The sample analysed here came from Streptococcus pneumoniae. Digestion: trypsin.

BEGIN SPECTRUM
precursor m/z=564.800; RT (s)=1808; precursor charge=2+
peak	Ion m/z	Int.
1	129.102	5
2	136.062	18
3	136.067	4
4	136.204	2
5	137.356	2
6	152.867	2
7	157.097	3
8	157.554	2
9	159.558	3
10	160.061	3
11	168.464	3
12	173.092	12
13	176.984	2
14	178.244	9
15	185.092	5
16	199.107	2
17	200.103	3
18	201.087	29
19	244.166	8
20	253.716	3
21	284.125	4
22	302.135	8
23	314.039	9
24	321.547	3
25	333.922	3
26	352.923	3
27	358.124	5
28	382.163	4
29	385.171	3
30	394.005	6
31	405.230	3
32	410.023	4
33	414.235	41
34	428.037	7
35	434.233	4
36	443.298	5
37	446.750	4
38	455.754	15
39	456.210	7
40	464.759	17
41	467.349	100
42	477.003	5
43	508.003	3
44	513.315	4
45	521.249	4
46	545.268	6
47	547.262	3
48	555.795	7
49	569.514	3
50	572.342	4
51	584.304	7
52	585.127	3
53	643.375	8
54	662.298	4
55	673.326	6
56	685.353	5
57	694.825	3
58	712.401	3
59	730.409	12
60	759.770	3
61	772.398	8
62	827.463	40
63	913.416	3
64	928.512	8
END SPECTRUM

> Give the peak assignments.
y2 +PK (244.166), y4 +AK (443.298), y5 +E (572.342), y6 +A (643.375), y7 +S (730.409), y8 +P (827.463), y8^2 (414.235), y9 +T (928.512), y9^2 (464.759), b2 +AE (201.087), b3 +T (302.135), y1-18 (129.102), y7-18 (712.401), y8-18^2 (405.230), y9-18^2 (455.754), b3-18 (284.125), a2 (173.092), p-18^2 (555.795), int(PS-28) (157.097), int(PS) (185.092), int(TP) (199.107), int(PSAE) (385.171), int(PSAEA) (456.210), int(PSAEAK) (584.304)

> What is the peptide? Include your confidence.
{"AETPSAEAKPK": "99%"}

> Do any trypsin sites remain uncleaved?
Missed cleavages: none.

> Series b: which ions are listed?
b2 and b3.

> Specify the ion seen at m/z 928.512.
m/z 928.512 corresponds to y9, i.e. the last 9 residues (TPSAEAKPK), charge 1+.